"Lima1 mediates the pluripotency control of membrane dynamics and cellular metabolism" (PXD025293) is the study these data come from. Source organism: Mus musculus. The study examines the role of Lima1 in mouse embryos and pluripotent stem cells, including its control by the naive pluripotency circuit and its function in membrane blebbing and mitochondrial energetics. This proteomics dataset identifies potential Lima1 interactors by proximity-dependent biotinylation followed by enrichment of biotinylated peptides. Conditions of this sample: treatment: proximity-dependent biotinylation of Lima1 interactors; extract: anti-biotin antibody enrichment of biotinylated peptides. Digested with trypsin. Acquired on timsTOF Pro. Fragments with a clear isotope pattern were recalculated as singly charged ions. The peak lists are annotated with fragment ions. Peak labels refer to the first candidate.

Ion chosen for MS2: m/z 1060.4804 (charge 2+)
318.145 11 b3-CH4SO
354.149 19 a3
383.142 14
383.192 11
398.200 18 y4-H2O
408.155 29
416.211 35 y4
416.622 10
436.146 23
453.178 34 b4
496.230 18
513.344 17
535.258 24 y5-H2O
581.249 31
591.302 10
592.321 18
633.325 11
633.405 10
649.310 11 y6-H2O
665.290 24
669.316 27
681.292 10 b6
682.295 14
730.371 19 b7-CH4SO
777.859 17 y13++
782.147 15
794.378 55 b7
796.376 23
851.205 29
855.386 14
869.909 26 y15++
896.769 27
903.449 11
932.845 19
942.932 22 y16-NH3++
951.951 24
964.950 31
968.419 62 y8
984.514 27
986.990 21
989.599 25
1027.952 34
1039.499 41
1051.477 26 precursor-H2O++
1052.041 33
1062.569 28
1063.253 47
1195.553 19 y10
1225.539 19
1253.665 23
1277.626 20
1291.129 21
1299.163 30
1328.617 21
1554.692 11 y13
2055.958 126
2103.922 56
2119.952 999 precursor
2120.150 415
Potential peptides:
* AM(+15.99)YAIDLMLNWDNHPDGK (0.90)
Formula: C93H138N24O29S2
Calculated mass: 2118.9503 Da
Bond coverage: 8 of 17
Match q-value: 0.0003
From protein: Tubulin--tyrosine ligase-like protein 12 (Ttll12, Q3UDE2)
Residues: 574-591
Taxon: Mus musculus
Precursor neutral mass: 2118.946 Da